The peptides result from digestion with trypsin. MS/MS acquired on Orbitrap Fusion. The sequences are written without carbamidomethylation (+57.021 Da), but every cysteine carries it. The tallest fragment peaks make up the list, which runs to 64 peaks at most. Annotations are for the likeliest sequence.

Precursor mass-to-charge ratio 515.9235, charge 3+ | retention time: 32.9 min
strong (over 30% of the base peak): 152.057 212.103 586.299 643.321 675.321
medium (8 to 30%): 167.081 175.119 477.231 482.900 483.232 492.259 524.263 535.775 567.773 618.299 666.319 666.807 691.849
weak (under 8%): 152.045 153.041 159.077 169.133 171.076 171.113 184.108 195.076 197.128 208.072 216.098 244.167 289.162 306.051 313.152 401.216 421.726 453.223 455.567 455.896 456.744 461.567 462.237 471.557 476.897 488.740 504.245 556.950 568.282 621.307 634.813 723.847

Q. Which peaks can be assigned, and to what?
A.
169.133	a2
175.119	y1
197.128	b2
313.152	int(PNT)
453.223	y7++
456.744	y8-CH4SO++
482.900	y13+++
483.232	y13+++ 13C
488.740	y8++
492.259	y9-CH4SO++
524.263	y9++
535.775	y10-CH4SO++
567.773	y10++
586.299	y11-CH4SO++
618.299	y11++
643.321	y12-CH4SO++
666.319	y12-H2O++
666.807	y12-NH3++
675.321	y12++
691.849	y13-CH4SO++
723.847	y13++

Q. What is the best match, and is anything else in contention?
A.
1. VPNTSAANM(ox)AQNRR	0.99